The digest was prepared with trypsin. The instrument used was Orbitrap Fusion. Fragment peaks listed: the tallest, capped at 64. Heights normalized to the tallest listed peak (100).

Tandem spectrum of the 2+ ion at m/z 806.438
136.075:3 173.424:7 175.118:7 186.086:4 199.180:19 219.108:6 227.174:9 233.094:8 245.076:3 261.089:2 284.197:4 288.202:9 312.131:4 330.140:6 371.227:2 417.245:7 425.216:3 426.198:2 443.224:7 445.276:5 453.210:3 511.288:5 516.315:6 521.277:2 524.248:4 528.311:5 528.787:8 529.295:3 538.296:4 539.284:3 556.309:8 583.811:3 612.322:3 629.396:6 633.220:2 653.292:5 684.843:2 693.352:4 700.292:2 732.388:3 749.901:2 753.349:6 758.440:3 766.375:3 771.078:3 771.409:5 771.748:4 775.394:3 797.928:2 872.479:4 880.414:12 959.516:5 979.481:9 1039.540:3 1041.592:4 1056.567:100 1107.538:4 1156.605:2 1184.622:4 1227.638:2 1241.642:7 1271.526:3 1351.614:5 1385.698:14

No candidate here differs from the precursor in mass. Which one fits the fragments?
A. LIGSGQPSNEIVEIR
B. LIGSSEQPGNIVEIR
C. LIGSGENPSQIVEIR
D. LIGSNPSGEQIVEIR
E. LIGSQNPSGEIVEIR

Answer: A
Ion matches (b and y): 19 for A, 12 for B, 13 for C, 12 for D and 13 for E.

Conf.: 0.99
Ion assignments: 1056.567 -> y9, 199.180 -> a2, 1385.698 -> y13, 288.202 -> y2, 227.174 -> b2, 528.787 -> y9(2+), 556.309 -> b6, 175.118 -> y1, 417.245 -> y3, 1241.642 -> y11, 516.315 -> y4, 330.140 -> internal-GSGQ, 629.396 -> y5, 959.516 -> y8, 528.311 -> a6, 693.352 -> y13(2+), 1184.622 -> y10, 284.197 -> b3, 872.479 -> y7, 186.086 -> internal-GQ, 538.296 -> b6-H2O, 758.440 -> y6, 583.811 -> y10-H2O(2+), 1039.540 -> y9-NH3, 539.284 -> b6-NH3, 612.322 -> y11-H2O(2+), 797.928 -> precursor-NH3(2+), 684.843 -> y13-NH3(2+), 371.227 -> b4, 749.901 -> y14(2+)